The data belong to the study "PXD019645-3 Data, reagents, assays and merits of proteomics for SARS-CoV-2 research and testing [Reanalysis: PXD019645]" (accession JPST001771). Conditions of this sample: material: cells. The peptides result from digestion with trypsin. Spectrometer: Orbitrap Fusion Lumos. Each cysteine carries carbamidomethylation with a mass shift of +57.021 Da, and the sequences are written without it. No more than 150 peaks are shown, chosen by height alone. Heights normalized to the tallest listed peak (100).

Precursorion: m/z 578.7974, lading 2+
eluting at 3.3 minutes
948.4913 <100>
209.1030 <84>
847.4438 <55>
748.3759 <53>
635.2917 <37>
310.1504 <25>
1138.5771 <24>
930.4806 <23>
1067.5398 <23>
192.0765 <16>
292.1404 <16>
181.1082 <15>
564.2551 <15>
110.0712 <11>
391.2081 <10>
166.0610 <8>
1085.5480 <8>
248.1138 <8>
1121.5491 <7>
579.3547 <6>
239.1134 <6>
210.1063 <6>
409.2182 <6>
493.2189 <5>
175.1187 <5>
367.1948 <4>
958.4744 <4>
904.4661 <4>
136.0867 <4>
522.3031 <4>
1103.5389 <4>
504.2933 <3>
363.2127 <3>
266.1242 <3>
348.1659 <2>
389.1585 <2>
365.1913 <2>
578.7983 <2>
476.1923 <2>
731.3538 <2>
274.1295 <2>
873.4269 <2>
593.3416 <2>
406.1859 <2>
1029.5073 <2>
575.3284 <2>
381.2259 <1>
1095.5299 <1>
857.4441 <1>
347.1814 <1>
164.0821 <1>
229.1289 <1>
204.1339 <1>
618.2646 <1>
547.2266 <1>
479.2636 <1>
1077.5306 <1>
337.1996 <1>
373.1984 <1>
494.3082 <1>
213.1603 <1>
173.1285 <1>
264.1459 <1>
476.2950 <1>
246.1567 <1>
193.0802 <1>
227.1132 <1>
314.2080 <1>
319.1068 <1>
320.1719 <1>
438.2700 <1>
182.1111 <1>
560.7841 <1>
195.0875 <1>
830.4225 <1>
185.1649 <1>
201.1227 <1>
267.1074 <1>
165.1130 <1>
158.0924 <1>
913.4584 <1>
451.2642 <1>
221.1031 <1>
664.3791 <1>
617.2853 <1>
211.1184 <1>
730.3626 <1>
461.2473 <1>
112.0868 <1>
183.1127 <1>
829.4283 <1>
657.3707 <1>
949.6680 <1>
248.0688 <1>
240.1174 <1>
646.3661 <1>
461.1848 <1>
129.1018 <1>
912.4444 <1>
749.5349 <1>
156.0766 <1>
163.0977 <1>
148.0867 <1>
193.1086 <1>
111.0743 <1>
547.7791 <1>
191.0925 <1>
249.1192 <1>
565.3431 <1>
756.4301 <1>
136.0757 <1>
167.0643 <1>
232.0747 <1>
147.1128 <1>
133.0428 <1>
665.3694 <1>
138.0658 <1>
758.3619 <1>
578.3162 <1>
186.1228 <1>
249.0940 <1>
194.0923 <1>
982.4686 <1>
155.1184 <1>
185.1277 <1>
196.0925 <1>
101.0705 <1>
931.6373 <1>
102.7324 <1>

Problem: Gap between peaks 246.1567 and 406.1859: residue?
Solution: A gap of 160.0292 fits cysteine (C) with carbamidomethylation, residue mass 160.0306.

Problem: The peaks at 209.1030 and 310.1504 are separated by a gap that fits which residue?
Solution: The step is 101.0474; threonine (T) has residue mass 101.0477 and matches it.

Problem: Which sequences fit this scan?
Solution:
* AHTVLAASCAR: 99%

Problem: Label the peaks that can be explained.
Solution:
imm. H: 110.0712
imm. H isotope: 111.0743
imm. R-NH3: 112.0868
imm. C(cam): 133.0428
y1-NH3+: 158.0924
int. TV-CO: 173.1285
y1+: 175.1187
a2+: 181.1082
a2+ isotope: 182.1111
int. TV-H2O: 183.1127
int. LA: 185.1277
int. VL-CO: 185.1649
b2-H2O+: 191.0925
int. TV: 201.1227
b2+: 209.1030
b2+ isotope: 210.1063
int. HT-CO: 211.1184
int. VL: 213.1603
int. HT-H2O: 221.1031
y2-NH3+: 229.1289
int. CA: 232.0747
int. HT: 239.1134
int. HT isotope: 240.1174
y2+: 246.1567
int. SC: 248.0688
b3-H2O+: 292.1404
b3+: 310.1504
int. TVL: 314.2080
int. ASC: 319.1068
a4+: 381.2259
y3-NH3+: 389.1585
b4-H2O+: 391.2081
y3+: 406.1859
b4+: 409.2182
int. HTVL: 451.2642
y4-NH3+: 476.1923
y4+: 493.2189
a5+: 494.3082
b5-H2O+: 504.2933
b5+: 522.3031
y5-NH3+: 547.2266
y5+: 564.2551
a6+: 565.3431
b6-H2O+: 575.3284
prec++: 578.7983
b6+: 593.3416
y6-H2O+: 617.2853
y6-NH3+: 618.2646
y6+: 635.2917
b7-H2O+: 646.3661
b7+: 664.3791
y7-H2O+: 730.3626
y7-NH3+: 731.3538
y7+: 748.3759
y8-H2O+: 829.4283
y8-NH3+: 830.4225
y8+: 847.4438
y9-H2O+: 930.4806
y9+: 948.4913
b10+: 982.4686
y10-H2O+: 1067.5398
y10+: 1085.5480

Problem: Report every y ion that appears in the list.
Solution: y1, y2, y3, y4, y5, y6, y7, y8, y9 and y10.

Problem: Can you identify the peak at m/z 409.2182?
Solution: Ion b4+ is the peak at m/z 409.2182: the first 4 residues (AHTV), charge 1+.

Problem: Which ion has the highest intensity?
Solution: For m/z 948.4913, the assignment is y9+: the last 9 residues (TVLAASCAR), charge 1+.

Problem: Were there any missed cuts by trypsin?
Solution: No missed sites.